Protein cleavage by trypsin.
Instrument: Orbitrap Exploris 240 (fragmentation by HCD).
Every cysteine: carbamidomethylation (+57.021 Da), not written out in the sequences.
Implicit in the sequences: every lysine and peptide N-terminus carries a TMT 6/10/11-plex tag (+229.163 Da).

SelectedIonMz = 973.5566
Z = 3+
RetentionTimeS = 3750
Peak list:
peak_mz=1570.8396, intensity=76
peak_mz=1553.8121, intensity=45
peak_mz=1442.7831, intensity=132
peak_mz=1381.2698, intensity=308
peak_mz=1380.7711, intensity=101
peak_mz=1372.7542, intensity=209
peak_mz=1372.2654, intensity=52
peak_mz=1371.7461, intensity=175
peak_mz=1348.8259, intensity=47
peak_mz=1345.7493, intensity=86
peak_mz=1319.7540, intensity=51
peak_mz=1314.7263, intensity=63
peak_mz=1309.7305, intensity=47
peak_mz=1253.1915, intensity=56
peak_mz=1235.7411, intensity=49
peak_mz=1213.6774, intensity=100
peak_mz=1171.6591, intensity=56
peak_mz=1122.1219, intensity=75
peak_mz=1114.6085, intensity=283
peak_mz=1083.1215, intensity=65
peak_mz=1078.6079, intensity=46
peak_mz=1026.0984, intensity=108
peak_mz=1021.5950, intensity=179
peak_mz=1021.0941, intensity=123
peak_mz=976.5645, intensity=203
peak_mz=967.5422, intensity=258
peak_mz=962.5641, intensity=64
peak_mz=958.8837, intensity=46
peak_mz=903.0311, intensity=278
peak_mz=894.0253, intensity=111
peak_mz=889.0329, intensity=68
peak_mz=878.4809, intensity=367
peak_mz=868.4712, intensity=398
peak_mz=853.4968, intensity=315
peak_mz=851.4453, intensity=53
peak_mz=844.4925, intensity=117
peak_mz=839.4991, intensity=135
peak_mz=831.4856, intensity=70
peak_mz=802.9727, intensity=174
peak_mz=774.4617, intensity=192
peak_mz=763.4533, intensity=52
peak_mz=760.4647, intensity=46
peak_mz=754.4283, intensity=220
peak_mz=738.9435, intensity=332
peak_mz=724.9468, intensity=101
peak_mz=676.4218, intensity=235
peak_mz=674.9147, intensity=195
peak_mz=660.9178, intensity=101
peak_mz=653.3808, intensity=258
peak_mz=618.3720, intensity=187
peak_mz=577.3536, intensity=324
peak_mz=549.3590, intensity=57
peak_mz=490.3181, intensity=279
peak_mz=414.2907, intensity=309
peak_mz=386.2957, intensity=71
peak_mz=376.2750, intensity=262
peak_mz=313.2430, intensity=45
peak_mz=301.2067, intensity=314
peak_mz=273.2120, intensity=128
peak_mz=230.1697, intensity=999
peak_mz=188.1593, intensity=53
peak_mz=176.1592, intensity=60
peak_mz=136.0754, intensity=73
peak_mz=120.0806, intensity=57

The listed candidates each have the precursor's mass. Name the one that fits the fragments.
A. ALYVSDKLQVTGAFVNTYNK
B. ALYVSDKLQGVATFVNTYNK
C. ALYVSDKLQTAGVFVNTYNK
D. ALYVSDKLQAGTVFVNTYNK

Chosen: D (ALYVSDKLQAGTVFVNTYNK). b and y ions matched: 30 for A, 30 for B, 32 for C and 36 for D.

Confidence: 0.99
Matched peaks: 376.28 y1 | 490.32 y2 | 653.38 y3 | 754.43 y4 | 868.47 y5 | 967.54 y6 | 1114.61 y7 | 1213.68 y8 | 1314.73 y9 | 1371.75 y10 | 1442.78 y11 | 1570.84 y12 | 1021.09 y14²⁺ | 1078.61 y15²⁺ | 1122.12 y16²⁺ | 1171.66 y17²⁺ | 1253.19 y18²⁺ | 1309.73 y19²⁺ | 301.21 b1 | 414.29 b2 | 577.35 b3 | 676.42 b4 | 763.45 b5 | 878.48 b6 | 1235.74 b7 | 618.37 b7²⁺ | 1348.83 b8 | 674.91 b8²⁺ | 738.94 b9²⁺ | 774.46 b10²⁺ | 802.97 b11²⁺ | 853.50 b12²⁺ | 903.03 b13²⁺ | 976.56 b14²⁺ | 1026.10 b15²⁺ | 1083.12 b16²⁺ | 851.45 y5-NH3 | 1553.81 y12-NH3 | 844.49 b12-H2O²⁺ | 894.03 b13-H2O²⁺ | 273.21 a1 | 386.30 a2 | 549.36 a3 | 120.08 immonium F | 136.08 immonium Y | 230.17 intact tag | 1021.60 y14²⁺ 13C | 1372.75 y10 13C